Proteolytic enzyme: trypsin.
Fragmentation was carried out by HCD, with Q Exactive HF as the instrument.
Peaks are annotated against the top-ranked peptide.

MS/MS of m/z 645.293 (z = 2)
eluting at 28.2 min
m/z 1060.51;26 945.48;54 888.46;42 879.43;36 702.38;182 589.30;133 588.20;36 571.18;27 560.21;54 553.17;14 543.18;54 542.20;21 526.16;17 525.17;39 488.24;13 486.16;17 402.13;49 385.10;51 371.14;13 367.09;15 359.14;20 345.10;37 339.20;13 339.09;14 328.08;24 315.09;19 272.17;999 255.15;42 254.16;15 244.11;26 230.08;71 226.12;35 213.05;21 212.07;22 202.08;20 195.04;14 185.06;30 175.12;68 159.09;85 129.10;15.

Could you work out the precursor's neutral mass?
With 1.00728 as the proton mass, (m/z − 1.00728) × 2 = 1288.571 Da.

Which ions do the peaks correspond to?
y1 (175.12), y2 (272.17), y4 (488.24), y5 (589.30), y6 (702.38), y7 (888.46), y8 (945.48), y9 (1060.51), b2 (230.08), b3 (345.10), b4 (402.13), b5 (588.20), y2-H2O (254.16), y2-NH3 (255.15), b2-H2O (212.07), b2-NH3 (213.05), b3-NH3 (328.08), b4-NH3 (385.10), b5-NH3 (571.18), a2 (202.08), a5 (560.21), int. GW (244.11), int. DGW (359.14), imm. W (159.09)

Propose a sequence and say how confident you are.
DNDGWITTDPR (99%)